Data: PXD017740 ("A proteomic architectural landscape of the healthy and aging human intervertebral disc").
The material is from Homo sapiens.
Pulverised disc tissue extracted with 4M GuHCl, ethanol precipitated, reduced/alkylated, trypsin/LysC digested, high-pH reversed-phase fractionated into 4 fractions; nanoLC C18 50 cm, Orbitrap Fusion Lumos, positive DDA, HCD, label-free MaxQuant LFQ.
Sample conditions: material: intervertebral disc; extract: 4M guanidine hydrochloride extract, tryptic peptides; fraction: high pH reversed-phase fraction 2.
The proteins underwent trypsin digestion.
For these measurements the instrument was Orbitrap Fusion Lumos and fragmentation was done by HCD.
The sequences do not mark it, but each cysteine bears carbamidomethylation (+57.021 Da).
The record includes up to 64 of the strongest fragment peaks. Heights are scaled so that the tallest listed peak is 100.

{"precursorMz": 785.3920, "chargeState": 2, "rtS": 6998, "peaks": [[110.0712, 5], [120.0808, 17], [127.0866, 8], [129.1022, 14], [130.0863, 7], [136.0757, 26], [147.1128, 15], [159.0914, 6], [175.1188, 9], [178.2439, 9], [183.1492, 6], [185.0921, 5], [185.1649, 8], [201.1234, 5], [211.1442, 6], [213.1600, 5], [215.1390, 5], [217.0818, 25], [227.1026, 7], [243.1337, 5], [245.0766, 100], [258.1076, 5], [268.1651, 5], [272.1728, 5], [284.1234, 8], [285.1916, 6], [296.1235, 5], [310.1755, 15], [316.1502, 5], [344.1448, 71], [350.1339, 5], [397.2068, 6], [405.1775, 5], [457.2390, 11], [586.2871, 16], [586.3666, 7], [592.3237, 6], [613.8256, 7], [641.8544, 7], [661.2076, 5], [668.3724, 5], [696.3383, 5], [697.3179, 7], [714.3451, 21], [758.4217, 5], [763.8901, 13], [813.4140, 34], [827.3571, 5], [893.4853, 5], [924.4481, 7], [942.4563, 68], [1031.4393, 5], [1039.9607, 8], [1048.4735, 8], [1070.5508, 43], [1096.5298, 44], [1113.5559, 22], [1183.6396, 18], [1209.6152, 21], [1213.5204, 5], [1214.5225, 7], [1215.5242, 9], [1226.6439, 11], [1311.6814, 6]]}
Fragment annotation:
m/z 245.08: b2
m/z 344.14: b3
m/z 942.46: y7
m/z 813.41: y6
m/z 136.08: immonium Y
m/z 217.08: a2
m/z 1209.62: y9-17
m/z 714.35: y5
m/z 120.08: immonium F
m/z 586.29: y4
m/z 147.11: y1
m/z 310.18: y2
m/z 129.10: y1-18
m/z 1226.64: y9
m/z 185.16: int VI-28
m/z 697.32: y5-17
m/z 130.09: y1-17
m/z 613.83: y9^2
m/z 924.45: y7-18
m/z 285.19: int IK(carb)
m/z 696.34: y5-18
m/z 213.16: int VI
m/z 258.11: int QE
m/z 316.15: a3
m/z 405.18: int QEF
Assignment: DEVIK(carb)EVQEFYK
P(correct): 90%
Share of listed intensity explained: 60%
Backbone bonds with an ion: 8 of 11
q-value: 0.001
Taxon: Homo sapiens
Measured neutral mass: 1568.769 Da
Order not shown by the fragments: D1-E2, I4-K5, E9-F10